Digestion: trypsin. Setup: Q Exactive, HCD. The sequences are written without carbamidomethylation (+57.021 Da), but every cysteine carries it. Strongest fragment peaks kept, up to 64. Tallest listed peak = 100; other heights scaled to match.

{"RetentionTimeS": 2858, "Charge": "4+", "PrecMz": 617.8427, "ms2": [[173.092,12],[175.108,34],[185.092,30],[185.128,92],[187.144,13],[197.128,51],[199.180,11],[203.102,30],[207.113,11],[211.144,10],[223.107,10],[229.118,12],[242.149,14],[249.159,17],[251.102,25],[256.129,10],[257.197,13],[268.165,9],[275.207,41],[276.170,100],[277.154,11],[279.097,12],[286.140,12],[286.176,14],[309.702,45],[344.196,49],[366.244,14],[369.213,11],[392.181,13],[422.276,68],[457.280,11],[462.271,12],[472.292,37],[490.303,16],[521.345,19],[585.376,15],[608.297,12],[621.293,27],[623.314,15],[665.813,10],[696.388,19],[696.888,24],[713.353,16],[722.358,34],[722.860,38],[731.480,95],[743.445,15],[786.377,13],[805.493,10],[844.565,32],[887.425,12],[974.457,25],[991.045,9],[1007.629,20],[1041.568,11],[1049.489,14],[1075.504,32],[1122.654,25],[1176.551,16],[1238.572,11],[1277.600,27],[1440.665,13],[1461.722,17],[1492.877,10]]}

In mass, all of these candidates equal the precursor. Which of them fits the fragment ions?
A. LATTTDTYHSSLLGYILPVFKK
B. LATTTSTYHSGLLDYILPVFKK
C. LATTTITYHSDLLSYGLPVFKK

B, LATTTSTYHSGLLDYILPVFKK.

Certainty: confident
Explained peaks:
275.207: y2 +KK
422.276: y3 +F
521.345: y4 +V
309.702: y5^2+ +P
731.480: y6 +L
366.244: y6^2+
844.565: y7 +I
1007.629: y8 +Y
1122.654: y9 +D
1492.877: y13
991.045: y17^2+
1041.568: y18^2+ +T
185.128: b2 +LA
286.176: b3 +T
1461.722: b14
257.197: y2-18
268.165: b3-18
369.213: b4-18
722.358: b14-18^2+
344.196: internal-PVF
392.181: internal-LDY
457.280: internal-LPVF
472.292: internal-PVFK
722.860: b14-18^2+ M+1